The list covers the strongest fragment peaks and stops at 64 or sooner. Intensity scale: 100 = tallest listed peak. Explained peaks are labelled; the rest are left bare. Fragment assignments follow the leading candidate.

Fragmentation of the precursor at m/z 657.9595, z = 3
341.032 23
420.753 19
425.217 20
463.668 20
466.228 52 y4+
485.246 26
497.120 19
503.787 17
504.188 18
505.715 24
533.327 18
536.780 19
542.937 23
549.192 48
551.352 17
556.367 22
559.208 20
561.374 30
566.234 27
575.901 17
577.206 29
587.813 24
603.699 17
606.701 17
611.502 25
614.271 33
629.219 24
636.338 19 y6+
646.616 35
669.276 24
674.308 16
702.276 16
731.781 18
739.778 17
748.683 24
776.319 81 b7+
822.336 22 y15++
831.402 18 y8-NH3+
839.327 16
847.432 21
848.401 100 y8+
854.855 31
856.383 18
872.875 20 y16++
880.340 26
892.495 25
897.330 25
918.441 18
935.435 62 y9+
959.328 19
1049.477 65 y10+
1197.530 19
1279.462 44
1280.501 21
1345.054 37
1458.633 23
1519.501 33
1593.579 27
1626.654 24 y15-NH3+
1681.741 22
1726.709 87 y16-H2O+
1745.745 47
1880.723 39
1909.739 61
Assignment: NITADNM[Oxidation]FNSPDGIGFDK - strong
Chemical formula: C84H126N22O31S
Theoretical neutral mass: 1970.8680 Da
Mass error: -5.7 ppm
Explained intensity: 29%
Bonds covered: 8 of 17
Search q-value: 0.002
Order not shown by the fragments: N1-I2, A4-M7, P11-D12, G13-I14, G15-K18

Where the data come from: Enzymatic digestion was performed using trypsin. Mass spectrometer: timsTOF Pro.